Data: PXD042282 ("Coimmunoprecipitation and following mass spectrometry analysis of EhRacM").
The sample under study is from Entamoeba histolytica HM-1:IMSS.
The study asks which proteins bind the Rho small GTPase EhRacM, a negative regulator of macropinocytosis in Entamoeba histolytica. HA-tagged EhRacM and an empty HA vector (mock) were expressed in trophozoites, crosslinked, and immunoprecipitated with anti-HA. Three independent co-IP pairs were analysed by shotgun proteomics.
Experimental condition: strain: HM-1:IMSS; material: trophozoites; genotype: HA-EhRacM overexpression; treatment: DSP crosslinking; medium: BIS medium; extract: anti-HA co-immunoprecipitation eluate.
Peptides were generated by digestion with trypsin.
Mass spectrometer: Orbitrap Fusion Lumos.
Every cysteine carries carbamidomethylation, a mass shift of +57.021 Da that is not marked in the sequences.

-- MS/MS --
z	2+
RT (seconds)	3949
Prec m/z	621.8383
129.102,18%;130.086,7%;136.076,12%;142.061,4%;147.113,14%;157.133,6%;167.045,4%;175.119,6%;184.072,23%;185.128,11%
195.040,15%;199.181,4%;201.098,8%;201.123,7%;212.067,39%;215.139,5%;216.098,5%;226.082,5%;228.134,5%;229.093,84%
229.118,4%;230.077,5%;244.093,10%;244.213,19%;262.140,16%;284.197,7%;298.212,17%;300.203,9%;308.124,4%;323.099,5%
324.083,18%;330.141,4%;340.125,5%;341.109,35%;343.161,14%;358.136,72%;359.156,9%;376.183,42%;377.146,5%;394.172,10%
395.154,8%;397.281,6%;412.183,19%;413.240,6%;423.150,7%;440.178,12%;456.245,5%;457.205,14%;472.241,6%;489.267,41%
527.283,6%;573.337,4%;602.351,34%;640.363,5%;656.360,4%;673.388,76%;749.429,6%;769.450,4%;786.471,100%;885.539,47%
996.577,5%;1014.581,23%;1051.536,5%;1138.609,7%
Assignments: 147.11 is y1, 262.14 is y2, 376.18 is y3, 489.27 is y4, 602.35 is y5, 673.39 is y6, 786.47 is y7, 885.54 is y8, 1014.58 is y9, 229.09 is b2, 358.14 is b3, 457.21 is b4, 129.10 is y1-18, 130.09 is y1-17, 359.16 is y3-17, 472.24 is y4-17, 656.36 is y6-17, 769.45 is y7-17, 996.58 is y9-18, 212.07 is b2-17, 340.13 is b3-18, 341.11 is b3-17, 440.18 is b4-17, 201.10 is a2, 330.14 is a3, 157.13 is internal-IA-28, 185.13 is internal-IA, 201.12 is internal-EV-28, 216.10 is internal-NE-28, 226.08 is internal-NE-18, 228.13 is internal-LN, 229.12 is internal-EV, 230.08 is internal-ND, 244.09 is internal-NE, 284.20 is internal-VIA, 298.21 is internal-IAL, 343.16 is internal-NEV, 397.28 is internal-VIAL, 413.24 is internal-EVIA, 456.25 is internal-NEVI
Top hit: NNEVIALLNDK
Match confidence: firm
Alternatives: none in contention
Chemical formula: C53H91N15O19
Theoretical neutral mass: 1241.6616 Da
Precursor mass error: +0.4 ppm
Matched intensity: 80%
Species: Entamoeba histolytica
Neutral mass: 1241.662 Da
Order not fixed by the main ion series: none